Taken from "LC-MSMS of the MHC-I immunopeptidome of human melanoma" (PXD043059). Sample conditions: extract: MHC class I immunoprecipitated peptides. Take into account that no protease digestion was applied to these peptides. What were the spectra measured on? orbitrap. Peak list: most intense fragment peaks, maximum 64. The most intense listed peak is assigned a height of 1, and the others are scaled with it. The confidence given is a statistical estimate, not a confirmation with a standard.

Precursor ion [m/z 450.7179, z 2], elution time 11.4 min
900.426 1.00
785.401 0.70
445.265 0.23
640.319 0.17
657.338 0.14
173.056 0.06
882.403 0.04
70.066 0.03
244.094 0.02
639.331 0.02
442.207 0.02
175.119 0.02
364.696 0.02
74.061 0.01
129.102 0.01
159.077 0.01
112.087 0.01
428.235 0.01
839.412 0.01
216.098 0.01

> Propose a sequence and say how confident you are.
DGAPDGRGR
P(correct): 99%

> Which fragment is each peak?
  175.119 y1
  445.265 y4
  657.338 y6
  364.696 y7++
  785.401 y8
  173.056 b2
  244.094 b3
  428.235 y4-NH3
  639.331 y6-H2O
  640.319 y6-NH3
  216.098 a3
  442.207 parent-NH3++
  900.426 parent
  70.066 P immonium
  112.087 R-NH3 immonium

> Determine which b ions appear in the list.
b2 and b3.

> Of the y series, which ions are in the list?
y1, y4, y6, y7 and y8.